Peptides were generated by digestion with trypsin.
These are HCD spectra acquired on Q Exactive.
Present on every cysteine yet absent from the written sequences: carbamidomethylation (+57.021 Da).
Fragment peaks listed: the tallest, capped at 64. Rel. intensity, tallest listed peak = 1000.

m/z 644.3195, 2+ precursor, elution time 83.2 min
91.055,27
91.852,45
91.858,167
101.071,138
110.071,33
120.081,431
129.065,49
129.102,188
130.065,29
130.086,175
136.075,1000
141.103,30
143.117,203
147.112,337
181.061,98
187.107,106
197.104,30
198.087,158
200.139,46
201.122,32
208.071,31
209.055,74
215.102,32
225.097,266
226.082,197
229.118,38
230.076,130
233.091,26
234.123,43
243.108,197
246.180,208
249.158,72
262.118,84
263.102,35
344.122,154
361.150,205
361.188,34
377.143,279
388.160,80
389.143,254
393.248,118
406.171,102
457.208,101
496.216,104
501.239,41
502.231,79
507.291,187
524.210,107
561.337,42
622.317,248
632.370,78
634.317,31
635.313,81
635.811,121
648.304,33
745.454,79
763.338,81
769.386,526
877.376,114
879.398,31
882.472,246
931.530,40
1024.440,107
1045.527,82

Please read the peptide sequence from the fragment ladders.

The uncharged mass of the precursor at m/z 644.3195 (2+) is 1286.624 Da.

The y ladder begins at 19.018 (water plus a proton) and is read from the C-terminus:
y1 147.112: +128.094 = K
y2 246.180: +99.068 = V
y3 393.248: +147.068 = F
y4 507.291: +114.043 = N
y5 622.317: +115.026 = D
y6 769.386: +147.069 = F
y7 882.472: +113.086 = L/I
y8 1045.527: +163.055 = Y
Going from the last y ion to the whole peptide (MH+): 242.10 = possibly N + Q (order not shown)

b series, N-terminal residue first, counted from a proton (1.007):
b2 243.108: +242.101 = possibly N + Q (order not shown)
b3 406.171: +163.063 = Y

Together the steps give {242.101}YLFDNFVK, with each open stretch written as its mass. Read L as L or I.

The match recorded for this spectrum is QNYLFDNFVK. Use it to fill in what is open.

The gap of 242.101 is QN, calculated 242.102.
The whole peptide comes to 1286.630 Da, against 1286.624 measured.

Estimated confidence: high
Peak annotations: 101.071 = a1, 120.081 = imm(F), 129.102 = y1-H2O, 130.086 = y1-NH3, 136.075 = imm(Y), 147.112 = y1, 225.097 = b2-H2O, 226.082 = b2-NH3, 230.076 = DN internal, 234.123 = NF-CO internal, 243.108 = b2, 246.180 = y2, 262.118 = NF internal, 263.102 = FD internal, 361.188 = NFV internal, 377.143 = FDN internal, 388.160 = b3-H2O, 389.143 = b3-NH3, 393.248 = y3, 406.171 = b3, 501.239 = b4-H2O, 502.231 = b4-NH3, 507.291 = y4, 524.210 = FDNF internal, 622.317 = y5, 635.313 = precursor-H2O^2, 635.811 = precursor-NH3^2, 763.338 = b6-H2O, 769.386 = y6, 877.376 = b7-H2O, 882.472 = y7, 1024.440 = b8-H2O, 1045.527 = y8